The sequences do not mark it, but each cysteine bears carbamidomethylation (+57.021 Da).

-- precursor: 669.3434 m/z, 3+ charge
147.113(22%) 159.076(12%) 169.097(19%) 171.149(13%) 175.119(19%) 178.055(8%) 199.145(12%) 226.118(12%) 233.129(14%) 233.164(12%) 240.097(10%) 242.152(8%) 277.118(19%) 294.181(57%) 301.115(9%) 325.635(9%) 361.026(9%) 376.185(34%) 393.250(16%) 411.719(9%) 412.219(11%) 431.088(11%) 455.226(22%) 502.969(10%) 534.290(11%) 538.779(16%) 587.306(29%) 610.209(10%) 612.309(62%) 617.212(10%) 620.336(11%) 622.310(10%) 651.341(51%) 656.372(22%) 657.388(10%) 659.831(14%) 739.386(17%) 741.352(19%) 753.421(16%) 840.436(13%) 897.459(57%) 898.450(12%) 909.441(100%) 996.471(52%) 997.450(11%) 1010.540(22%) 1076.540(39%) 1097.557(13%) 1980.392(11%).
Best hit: MRPAPSVTGISPAEGPPGER (prob. 90%)
Modified residues: none
Formula: C85H140N26O28S
Monoisotopic mass: 2005.0051 Da
Share of listed intensity explained: 43%
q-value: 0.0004
Protein match: Exocyst complex component 2 (NEMVEDRAFT_v1g122745, A7SLF7)
Location: 1-20
Species: Nematostella vectensis
Neutral mass: 2005.008 Da
Annotated peaks: 159.076 (int. TG), 169.097 (int. PA), 175.119 (y1), 411.719 (b8-18^2), 455.226 (y9^2), 612.309 (y6), 622.310 (b6-18), 739.386 (b7), 741.352 (y7), 840.436 (b8), 897.459 (b9), 909.441 (y9), 996.471 (y10), 1010.540 (b10)

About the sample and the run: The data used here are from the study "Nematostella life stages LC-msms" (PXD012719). Source organism: Nematostella vectensis. The digestion used trypsin. Fragmentation: HCD; instrument: Q Exactive.